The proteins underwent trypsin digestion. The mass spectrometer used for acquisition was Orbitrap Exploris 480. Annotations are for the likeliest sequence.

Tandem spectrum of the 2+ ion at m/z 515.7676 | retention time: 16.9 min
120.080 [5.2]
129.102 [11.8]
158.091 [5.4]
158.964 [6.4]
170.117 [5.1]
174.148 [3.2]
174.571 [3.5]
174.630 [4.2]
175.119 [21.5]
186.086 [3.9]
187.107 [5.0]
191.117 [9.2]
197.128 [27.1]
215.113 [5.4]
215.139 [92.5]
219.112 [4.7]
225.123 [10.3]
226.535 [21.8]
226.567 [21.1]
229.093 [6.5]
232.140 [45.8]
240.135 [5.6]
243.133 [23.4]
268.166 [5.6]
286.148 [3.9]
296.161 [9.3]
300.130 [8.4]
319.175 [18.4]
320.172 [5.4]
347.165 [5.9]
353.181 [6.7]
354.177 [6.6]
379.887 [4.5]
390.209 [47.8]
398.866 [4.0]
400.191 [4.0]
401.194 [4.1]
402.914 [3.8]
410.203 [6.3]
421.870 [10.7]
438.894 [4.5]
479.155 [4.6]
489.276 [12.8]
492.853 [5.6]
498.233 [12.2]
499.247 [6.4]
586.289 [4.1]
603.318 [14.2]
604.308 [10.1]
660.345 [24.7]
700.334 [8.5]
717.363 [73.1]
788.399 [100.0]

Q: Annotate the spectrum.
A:
ion	m/z
y1-17	158.091
y1	175.119
internal AGG	186.086
a2	215.139
b2-18	225.123
internal GGN	229.093
b2	243.133
b3-18	296.161
internal AGGN	300.130
y3	319.175
b4-18	353.181
y4	390.209
b5-18	410.203
y5	489.276
y6-17	586.289
y6	603.318
y7	660.345
y8-17	700.334
y8	717.363
y9	788.399

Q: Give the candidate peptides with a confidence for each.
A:
1. ELAGGNVAGSR	secure, 99%

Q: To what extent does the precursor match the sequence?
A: Theoretical m/z = 515.7674, thus error = +0.3 ppm.

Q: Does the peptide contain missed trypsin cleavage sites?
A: No.

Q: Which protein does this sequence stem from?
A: Mitochondrial carrier (FOMPIDRAFT_1036649, S8FH32, Fomitopsis schrenkii), residues 103 to 113.